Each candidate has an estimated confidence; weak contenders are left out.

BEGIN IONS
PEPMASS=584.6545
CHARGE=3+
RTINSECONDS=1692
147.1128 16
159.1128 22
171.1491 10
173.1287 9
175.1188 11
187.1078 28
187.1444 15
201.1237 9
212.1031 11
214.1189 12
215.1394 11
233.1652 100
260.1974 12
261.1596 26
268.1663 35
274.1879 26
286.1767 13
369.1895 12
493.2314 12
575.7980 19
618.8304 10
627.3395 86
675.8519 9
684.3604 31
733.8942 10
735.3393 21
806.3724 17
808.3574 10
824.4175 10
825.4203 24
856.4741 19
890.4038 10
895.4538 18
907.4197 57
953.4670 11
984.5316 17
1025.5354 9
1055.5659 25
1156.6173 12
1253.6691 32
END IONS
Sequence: VSVVNPTAQC[Propionamide]THALLK, 70%; other, 30%
Precursor neutral mass: 1750.942 Da
Fragment annotation:
mz,ion
147.11,y1
260.20,y2
187.14,y3^2
856.47,y7
984.53,y8
1055.57,y9
1156.62,y10
1253.67,y11
627.34,y11^2
684.36,y12^2
733.89,y13^2
187.11,b2
286.18,b3
618.83,y11-NH3^2
675.85,y12-NH3^2
268.17,b3-H2O
159.11,a2
212.10,internal-NP
214.12,internal-VN

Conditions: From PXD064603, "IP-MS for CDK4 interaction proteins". The sample derives from Homo sapiens. Sample conditions: strain: HEK-293T; material: cells; genotype: Flag-CDK4 overexpression; treatment: anti-Flag immunoprecipitation; time: 48 h after transfection; extract: Flag M2-agarose pull-down, SDS-PAGE. Protein cleavage by trypsin. Fragment spectra were generated by HCD and measured on Orbitrap Fusion Lumos.